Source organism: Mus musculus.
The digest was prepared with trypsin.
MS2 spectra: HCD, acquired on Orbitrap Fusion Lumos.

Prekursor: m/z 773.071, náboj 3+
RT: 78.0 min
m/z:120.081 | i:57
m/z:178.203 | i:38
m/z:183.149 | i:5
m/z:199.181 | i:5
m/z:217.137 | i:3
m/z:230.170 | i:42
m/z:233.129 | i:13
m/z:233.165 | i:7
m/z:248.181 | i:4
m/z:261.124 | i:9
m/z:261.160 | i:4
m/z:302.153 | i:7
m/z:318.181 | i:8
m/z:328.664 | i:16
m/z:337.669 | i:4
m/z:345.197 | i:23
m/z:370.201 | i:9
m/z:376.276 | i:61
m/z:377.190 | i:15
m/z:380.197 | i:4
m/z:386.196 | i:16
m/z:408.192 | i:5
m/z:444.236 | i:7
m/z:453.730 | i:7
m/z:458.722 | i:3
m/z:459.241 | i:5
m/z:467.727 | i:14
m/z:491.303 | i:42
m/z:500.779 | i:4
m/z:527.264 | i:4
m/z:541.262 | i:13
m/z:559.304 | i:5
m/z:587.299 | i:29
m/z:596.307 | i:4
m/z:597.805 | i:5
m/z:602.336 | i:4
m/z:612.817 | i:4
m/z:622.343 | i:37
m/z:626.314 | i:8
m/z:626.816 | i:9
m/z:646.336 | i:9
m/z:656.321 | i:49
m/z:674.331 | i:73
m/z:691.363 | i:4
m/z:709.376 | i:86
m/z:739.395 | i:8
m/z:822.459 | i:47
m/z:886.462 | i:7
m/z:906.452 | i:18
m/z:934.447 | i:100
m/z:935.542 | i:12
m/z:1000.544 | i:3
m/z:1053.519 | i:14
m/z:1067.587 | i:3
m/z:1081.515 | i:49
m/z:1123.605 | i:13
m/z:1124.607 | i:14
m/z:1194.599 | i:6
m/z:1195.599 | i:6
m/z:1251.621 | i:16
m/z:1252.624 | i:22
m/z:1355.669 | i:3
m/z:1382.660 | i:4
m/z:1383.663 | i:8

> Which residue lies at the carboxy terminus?
Lysine, symbol K.

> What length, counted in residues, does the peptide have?
17 amino acid residues.

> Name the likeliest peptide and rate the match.
#1 [TMT6plex]-N[Deamidated]GGQSPYFIGMLISMDK[TMT6plex] (99%)

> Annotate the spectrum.
934.447  b7
709.376  y4
674.331  b5
376.276  y1
120.081  immonium F
1081.515  b8
656.321  b5-H2O
822.459  y5
491.303  y2
230.170  tag ion
622.343  y3
587.299  b4
345.197  b1
1252.624  b10 M+1
906.452  a7
1251.621  b10
1124.607  y8 M+1
1053.519  a8
1123.605  y8
233.129  internal PY-CO
935.542  y6
261.124  internal PY
646.336  a5
318.181  internal FIG
302.153  internal IGM
233.165  internal FI-CO
1195.599  b9 M+1
1194.599  b9
559.304  a4
459.241  b3
408.192  internal PYF
691.363  y4-H2O
1382.660  b11
261.160  internal FI

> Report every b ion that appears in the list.
b1, b3, b4, b5, b7, b8, b9, b10 and b11.

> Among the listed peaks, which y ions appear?
y1, y2, y3, y4, y5, y6 and y8.

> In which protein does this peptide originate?
Macrophage mannose receptor 1 (Mrc1, Q61830), residues 854 to 870.

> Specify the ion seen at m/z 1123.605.
Ion: y8. m/z: 1123.605. Corresponds to the last 8 residues (GMLISMDK), charge 1+.